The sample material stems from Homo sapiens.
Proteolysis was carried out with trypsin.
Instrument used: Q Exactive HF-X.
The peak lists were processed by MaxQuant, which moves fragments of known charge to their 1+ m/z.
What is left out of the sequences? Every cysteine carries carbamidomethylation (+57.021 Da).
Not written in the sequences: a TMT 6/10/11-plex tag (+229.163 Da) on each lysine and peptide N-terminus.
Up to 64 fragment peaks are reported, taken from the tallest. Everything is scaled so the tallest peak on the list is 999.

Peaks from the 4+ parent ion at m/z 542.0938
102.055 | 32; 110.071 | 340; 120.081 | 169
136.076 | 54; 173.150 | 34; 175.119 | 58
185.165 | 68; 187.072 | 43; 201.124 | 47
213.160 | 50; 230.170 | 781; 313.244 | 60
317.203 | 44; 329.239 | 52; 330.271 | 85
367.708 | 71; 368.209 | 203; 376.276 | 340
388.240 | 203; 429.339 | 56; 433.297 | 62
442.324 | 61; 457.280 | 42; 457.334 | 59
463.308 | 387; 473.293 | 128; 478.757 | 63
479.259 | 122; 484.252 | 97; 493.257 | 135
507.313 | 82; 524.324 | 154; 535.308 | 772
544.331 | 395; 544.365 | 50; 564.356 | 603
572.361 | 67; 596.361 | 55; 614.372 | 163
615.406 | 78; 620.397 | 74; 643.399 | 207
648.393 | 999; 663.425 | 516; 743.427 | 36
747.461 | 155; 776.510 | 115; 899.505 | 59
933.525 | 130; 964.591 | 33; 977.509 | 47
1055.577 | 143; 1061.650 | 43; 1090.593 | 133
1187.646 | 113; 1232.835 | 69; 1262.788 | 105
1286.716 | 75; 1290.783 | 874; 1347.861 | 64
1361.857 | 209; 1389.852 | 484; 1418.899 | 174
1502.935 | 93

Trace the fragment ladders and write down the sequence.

The precursor, m/z 542.0938 with charge state 4+, has neutral mass 2164.346 Da.

Stepping through the y ions from the C-terminus, beginning from water plus a proton (19.018):
y1 376.276: +357.258 = K(+229.16)
y2 463.308: +87.032 = S
y3 564.356: +101.048 = T
y4 663.425: +99.069 = V
y5 776.510: +113.085 = L/I
y7 1232.835: +456.325 = possibly K(+229.16) + V (order not shown)
y8 1347.861: +115.026 = D
y9 1418.899: +71.038 = A
Interval from the last y ion to the full peptide (MH+): 746.45 = possibly C(+57.02) + K(+229.16), after taking off the terminal +229.16 (order not shown)

b ladder, starting at 1.007 for a proton, read from the N-terminus:
b1 317.203: +316.196 = S with the terminal +229.16
b2 388.240: +71.037 = A
b3 535.308: +147.068 = F
b4 648.393: +113.085 = L/I
b5 747.461: +99.068 = V
b? 933.525: +186.064 = possibly W, or A + D, or E + G (order not shown)
b? 1290.783: +357.258 = K(+229.16)
b? 1389.852: +99.069 = V
b? 1502.935: +113.083 = L/I

With a calculated mass of 2164.344 Da, SAFLVADKVIVTSK is the matched peptide. Caveat: nothing in these steps tells L from I.

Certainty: 0.99
What each peak is:
* 376.276 = y1
* 463.308 = y2
* 564.356 = y3
* 663.425 = y4
* 776.510 = y5
* 1232.835 = y7
* 1347.861 = y8
* 1418.899 = y9
* 317.203 = b1
* 388.240 = b2
* 535.308 = b3
* 648.393 = b4
* 747.461 = b5
* 933.525 = b7
* 1290.783 = b8
* 1389.852 = b9
* 1502.935 = b10
* 507.313 = a3
* 620.397 = a4
* 1262.788 = a8
* 1361.857 = a9
* 185.165 = internal LV-CO
* 187.072 = internal AD
* 201.124 = internal VT
* 213.160 = internal LV
* 429.339 = internal KV-CO
* 457.334 = internal KV
* 473.293 = internal DK
* 544.331 = internal ADK
* 572.361 = internal DKV
* 643.399 = internal VADK
* 120.081 = immonium F
* 230.170 = tag ion